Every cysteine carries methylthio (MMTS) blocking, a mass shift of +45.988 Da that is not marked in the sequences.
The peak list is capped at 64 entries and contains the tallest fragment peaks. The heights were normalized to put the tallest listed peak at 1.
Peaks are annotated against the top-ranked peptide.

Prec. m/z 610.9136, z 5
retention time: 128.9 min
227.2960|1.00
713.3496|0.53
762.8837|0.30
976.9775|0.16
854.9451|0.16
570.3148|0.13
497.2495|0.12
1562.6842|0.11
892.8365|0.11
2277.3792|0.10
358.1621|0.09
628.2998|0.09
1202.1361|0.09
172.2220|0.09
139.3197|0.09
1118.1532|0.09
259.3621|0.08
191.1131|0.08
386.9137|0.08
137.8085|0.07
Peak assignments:
| m/z | ion |
|---|---|
| 358.1621 | b3 |
| 497.2495 | y8++ |
| 570.3148 | b5 |
| 628.2998 | y10++ |
| 713.3496 | y12++ |
| 762.8837 | y13++ |
| 854.9451 | y15++ |
| 976.9775 | y17++ |
Candidate sequences:
#1 IEDLVSASLAVEDALVGLFDHSDHTLQR, fairly confident, 90%
Modifications: none
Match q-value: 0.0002
Measured neutral mass: 3049.532 Da

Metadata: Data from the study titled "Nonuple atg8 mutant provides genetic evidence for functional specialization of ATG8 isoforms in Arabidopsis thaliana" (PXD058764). Sample: Arabidopsis thaliana. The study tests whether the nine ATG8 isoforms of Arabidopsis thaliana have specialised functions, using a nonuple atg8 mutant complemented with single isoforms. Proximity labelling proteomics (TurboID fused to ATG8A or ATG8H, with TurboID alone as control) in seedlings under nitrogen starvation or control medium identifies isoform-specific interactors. Sample details: strain: Col-0; material: seedlings, 7-day-old; extract: streptavidin pull-down of biotinylated proteins, on-bead trypsin digest. Protease for the digest: trypsin. Which instrument and fragmentation? Orbitrap Exploris 480 and HCD.